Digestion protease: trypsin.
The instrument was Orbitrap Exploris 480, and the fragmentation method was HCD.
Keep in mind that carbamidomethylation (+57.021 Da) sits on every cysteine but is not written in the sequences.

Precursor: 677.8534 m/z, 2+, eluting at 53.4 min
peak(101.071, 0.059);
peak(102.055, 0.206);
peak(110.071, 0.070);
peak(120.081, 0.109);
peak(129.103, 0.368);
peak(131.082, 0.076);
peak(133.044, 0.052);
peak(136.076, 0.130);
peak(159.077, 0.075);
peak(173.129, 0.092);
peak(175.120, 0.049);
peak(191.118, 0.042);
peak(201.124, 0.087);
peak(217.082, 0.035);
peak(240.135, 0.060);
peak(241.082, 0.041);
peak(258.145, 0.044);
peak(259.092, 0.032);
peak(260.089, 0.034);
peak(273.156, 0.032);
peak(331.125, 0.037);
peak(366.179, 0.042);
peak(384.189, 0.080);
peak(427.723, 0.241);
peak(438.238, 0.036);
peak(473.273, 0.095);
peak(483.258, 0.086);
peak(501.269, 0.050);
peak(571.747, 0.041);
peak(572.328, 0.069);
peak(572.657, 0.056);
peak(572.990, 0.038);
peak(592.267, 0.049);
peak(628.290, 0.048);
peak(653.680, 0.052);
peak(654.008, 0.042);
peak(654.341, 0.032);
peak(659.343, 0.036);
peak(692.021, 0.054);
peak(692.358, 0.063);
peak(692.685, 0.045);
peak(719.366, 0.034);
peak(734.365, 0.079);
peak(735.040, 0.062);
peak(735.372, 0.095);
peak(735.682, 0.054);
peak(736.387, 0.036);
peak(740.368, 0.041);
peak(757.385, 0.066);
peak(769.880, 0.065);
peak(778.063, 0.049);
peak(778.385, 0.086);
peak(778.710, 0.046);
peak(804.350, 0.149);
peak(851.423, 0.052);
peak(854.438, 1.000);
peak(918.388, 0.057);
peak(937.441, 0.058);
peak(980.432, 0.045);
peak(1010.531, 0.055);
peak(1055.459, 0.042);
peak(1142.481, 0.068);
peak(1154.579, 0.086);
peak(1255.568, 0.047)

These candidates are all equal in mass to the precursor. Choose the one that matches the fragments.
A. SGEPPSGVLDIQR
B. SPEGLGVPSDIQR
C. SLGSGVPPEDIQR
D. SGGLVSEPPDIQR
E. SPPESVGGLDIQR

Option C. b and y ions matched to peaks: 1 for A, 1 for B, 9 for C, 4 for D and 1 for E.

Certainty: 99%
Marked peaks: 175.120: y1, 757.385: y6, 854.438: y7, 427.723: y7^2, 1010.531: y9, 1154.579: y11, 201.124: b2, 258.145: b3, 501.269: b6, 740.368: y6-NH3, 240.135: b3-H2O, 384.189: b5-H2O, 483.258: b6-H2O, 173.129: a2, 473.273: a6, 101.071: immonium Q, 102.055: immonium E
Further peaks fit a co-eluting peptide: ASGDYAIVISHNPDNDTSR [z=3] - 159.077: b2, 331.125: b4, 592.267: y5, 804.350: y7, 918.388: y8, 1055.459: y9, 1142.481: y10, 1255.568: y11